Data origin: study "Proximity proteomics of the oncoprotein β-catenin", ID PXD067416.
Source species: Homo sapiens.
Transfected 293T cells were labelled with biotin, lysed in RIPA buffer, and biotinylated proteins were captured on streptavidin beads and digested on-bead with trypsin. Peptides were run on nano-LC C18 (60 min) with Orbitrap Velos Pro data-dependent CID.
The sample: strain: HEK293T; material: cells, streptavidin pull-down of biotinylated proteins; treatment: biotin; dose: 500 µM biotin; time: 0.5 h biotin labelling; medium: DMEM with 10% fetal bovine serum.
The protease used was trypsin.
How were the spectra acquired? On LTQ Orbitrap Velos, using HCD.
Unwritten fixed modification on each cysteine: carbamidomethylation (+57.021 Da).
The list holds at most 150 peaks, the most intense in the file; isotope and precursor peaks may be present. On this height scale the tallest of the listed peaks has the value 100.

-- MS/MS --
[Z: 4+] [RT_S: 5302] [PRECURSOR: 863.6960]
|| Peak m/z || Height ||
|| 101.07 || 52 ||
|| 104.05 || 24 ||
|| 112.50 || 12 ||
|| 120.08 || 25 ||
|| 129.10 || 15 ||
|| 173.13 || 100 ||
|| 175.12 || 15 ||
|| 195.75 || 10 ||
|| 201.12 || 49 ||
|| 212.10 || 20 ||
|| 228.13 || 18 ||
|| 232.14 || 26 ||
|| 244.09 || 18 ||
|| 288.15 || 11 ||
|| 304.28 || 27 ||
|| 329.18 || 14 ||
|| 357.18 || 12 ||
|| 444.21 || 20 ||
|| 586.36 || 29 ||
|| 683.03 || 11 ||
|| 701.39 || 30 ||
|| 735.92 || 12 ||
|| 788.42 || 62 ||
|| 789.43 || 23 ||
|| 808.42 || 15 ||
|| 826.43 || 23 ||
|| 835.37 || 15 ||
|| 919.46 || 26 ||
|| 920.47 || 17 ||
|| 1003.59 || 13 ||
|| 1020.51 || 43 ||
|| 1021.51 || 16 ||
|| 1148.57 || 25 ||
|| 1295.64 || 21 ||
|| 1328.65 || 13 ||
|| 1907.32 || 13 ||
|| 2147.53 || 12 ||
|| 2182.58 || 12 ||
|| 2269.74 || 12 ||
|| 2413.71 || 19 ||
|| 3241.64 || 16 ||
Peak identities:
175.12 y1+ +R
232.14 y2+ +G
586.36 y5+ +QII
701.39 y6+ +D
788.42 y7+ +S
919.46 y8+ +M
1020.51 y9+ +T
1148.57 y10+ +Q
1295.64 y11+ +F
201.12 b2+ +TV
329.18 b3+ +Q
444.21 b4+ +D
826.43 b8-H2O+
173.13 a2+
228.13 internal VQ
244.09 internal QD
288.15 internal TSV
357.18 internal QDL
101.07 imm Q
104.05 imm M
120.08 imm F
789.43 y7+ isotope
1021.51 y9+ isotope
Sequences that fit:
1) TVQDLTSVVQTLLQQMQDKFQTMSDQIIGR (confidence 0.90)
Mods: none; Elemental formula: C147H247N41O50S2; Share of listed intensity explained: 72%; Bonds covered: 12 of 29; From protein: Heat shock factor-binding protein 1 (HSBP1, O75506); Protein positions: 8-37